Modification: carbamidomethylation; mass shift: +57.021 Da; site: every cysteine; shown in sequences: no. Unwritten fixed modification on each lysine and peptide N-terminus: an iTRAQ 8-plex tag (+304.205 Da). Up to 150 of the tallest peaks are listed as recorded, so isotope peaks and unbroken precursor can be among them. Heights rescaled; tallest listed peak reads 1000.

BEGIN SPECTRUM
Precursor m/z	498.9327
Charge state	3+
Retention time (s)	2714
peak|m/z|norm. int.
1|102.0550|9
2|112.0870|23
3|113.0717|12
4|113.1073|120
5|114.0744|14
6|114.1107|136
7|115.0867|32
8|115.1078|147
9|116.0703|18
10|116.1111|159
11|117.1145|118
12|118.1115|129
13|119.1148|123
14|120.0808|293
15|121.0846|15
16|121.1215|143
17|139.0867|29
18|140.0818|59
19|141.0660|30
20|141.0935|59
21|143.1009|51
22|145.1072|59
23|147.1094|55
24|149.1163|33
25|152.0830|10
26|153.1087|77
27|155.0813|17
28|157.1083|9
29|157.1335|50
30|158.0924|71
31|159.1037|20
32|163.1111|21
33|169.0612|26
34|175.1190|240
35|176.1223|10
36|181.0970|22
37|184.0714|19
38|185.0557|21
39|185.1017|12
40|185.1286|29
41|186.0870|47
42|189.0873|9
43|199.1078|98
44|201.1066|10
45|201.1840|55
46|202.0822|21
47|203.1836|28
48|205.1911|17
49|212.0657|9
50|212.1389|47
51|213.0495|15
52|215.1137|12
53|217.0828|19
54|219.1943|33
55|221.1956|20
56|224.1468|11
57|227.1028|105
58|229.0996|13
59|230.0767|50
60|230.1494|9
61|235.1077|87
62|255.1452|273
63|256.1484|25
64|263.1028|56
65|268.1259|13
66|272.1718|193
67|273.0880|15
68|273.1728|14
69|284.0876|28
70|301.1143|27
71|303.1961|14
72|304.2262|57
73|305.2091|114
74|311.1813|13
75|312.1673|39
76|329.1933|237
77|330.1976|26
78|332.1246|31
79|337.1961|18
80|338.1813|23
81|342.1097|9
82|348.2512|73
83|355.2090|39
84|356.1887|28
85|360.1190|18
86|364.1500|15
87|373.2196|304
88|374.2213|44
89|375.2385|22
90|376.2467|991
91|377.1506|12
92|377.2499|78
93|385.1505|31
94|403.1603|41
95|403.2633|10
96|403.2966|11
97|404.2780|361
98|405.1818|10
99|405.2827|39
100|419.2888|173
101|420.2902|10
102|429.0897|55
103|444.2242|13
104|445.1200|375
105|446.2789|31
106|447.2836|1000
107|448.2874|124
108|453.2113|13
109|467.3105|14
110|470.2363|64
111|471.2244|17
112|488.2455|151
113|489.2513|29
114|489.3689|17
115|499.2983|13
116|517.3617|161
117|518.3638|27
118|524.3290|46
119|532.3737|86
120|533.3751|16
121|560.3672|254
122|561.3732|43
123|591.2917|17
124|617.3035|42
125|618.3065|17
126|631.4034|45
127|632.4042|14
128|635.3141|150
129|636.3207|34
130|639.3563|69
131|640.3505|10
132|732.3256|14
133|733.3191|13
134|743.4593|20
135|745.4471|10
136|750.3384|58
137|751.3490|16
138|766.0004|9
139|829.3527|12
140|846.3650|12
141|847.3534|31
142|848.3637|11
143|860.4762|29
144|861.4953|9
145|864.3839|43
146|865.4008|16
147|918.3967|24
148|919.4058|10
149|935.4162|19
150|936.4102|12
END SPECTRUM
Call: AALANDFDTPR
Estimated confidence: firm, 99%
Mods: only the fixed ones | Monoisotopic mass: 1493.7781 Da | Precursor error: -1.2 ppm | Explained intensity: 67% | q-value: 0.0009 | Order not shown by the fragments: none
Matched peaks: imm(R-NH3) at 112.0870; tag reporter at 113.1073; tag reporter at 114.1107; tag reporter at 115.1078; tag reporter at 116.1111; tag reporter at 117.1145; tag reporter at 118.1115; tag reporter at 119.1148; tag reporter at 121.1215; y1-H2O at 157.1083; int AL-CO at 157.1335; y1-NH3 at 158.0924; y1 at 175.1190; y1 13C at 176.1223; int TP-H2O at 181.0970; int AL at 185.1286; int AN at 186.0870; int DT-CO at 189.0873; int TP at 199.1078; int ND-CO at 202.0822; int DT at 217.0828; int ND at 230.0767; int DF-CO at 235.1077; y2-NH3 at 255.1452; y2-NH3 13C at 256.1484; int DF at 263.1028; y2 at 272.1718; y2 13C at 273.1728; int AND at 301.1143; intact tag at 305.2091; a1 at 348.2512; y3-H2O at 355.2090; y3-NH3 at 356.1887; int FDT at 364.1500; y3 at 373.2196; y3 13C at 374.2213; b1 at 376.2467; int NDF at 377.1506; b1 13C at 377.2499; a2 at 419.2888; a2 13C at 420.2902; b2 at 447.2836; b2 13C at 448.2874; y4-H2O at 470.2363; y4-NH3 at 471.2244; y4 at 488.2455; y4 13C at 489.2513; a3 at 532.3737; a3 13C at 533.3751; b3 at 560.3672; b3 13C at 561.3732; y5-H2O at 617.3035; y5-H2O 13C at 618.3065; b4 at 631.4034; b4 13C at 632.4042; y5 at 635.3141; y5 13C at 636.3207; y6-H2O at 732.3256; y6-NH3 at 733.3191; b5 at 745.4471; y6 at 750.3384; y6 13C at 751.3490; y7-H2O at 846.3650; y7-NH3 at 847.3534; y7-NH3 13C at 848.3637; b6 at 860.4762; y7 at 864.3839; y7 13C at 865.4008; y8-NH3 at 918.3967; y8-NH3 13C at 919.4058; y8 at 935.4162; y8 13C at 936.4102

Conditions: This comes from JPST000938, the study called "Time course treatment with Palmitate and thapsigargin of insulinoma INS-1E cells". The sample derives from Rattus rattus. Sample details: material: INS-1E insulinoma cells; strain: INS-1E. The digest was prepared with trypsin. MS2 spectra: HCD, acquired on LTQ Orbitrap Velos.